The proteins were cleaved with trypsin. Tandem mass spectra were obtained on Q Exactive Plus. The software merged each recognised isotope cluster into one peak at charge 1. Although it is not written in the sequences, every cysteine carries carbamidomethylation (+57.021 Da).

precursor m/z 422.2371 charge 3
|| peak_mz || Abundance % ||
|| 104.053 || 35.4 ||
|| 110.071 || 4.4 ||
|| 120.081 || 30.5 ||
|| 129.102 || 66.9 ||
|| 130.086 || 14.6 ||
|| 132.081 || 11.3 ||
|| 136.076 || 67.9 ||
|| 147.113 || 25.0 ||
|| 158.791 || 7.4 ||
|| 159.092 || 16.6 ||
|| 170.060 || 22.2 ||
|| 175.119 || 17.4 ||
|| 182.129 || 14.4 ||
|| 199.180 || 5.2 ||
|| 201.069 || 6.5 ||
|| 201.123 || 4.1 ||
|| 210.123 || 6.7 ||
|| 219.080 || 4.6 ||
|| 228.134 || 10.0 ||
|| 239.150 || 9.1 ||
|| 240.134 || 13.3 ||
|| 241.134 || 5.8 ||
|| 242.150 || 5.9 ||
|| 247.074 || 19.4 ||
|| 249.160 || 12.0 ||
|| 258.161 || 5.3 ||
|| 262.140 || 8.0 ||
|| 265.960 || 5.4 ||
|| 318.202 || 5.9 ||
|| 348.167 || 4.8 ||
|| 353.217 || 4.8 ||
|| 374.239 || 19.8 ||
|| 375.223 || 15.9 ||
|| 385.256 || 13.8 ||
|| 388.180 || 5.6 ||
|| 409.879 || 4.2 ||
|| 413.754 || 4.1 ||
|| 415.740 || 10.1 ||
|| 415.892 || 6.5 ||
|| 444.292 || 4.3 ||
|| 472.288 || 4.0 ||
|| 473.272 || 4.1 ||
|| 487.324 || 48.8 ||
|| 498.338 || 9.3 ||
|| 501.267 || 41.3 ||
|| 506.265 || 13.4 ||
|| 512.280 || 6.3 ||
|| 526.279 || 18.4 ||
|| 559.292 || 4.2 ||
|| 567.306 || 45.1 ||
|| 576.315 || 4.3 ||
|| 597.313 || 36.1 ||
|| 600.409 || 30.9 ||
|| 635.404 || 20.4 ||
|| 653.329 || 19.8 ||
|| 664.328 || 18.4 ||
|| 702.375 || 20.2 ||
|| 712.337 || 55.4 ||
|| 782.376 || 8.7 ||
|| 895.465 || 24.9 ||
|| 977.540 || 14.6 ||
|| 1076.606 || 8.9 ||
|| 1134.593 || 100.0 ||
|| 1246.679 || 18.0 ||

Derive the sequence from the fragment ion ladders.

In neutral form, the 3+ precursor at m/z 422.2371 has a mass of 1263.689 Da.

The y ladder begins at 19.018 (water plus a proton) and is read from the C-terminus:
y1 147.113: +128.095 = K
y2 262.140: +115.027 = D
y3 375.223: +113.083 = L/I
y4 506.265: +131.042 = M
y5 653.329: +147.064 = F
y6 782.376: +129.047 = E
y7 895.465: +113.089 = L/I
Spacing between the final y ion and MH+: 369.23 = a gap that this step does not resolve

Result: <gap 369.23>LEFMLDK, incomplete where a mass is shown. Mass does not tell L from I, so L stands for either.

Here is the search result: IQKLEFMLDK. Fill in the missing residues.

369.23: IQK, 369.238 by calculation
The whole peptide comes to 1263.690 Da, against 1263.689 measured.

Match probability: 99%
What each peak is: 104.053 imm(M); 120.081 imm(F); 129.102 y(1)-H2O; 130.086 y(1)-NH3; 147.113 y(1); 242.150 b(2); 262.140 y(2); 353.217 b(3)-NH3; 375.223 y(3); 506.265 y(4); 512.280 y(8)²⁺; 567.306 y(9)-H2O²⁺; 576.315 y(9)²⁺; 653.329 y(5); 782.376 y(6); 895.465 y(7); 1134.593 y(9)-NH3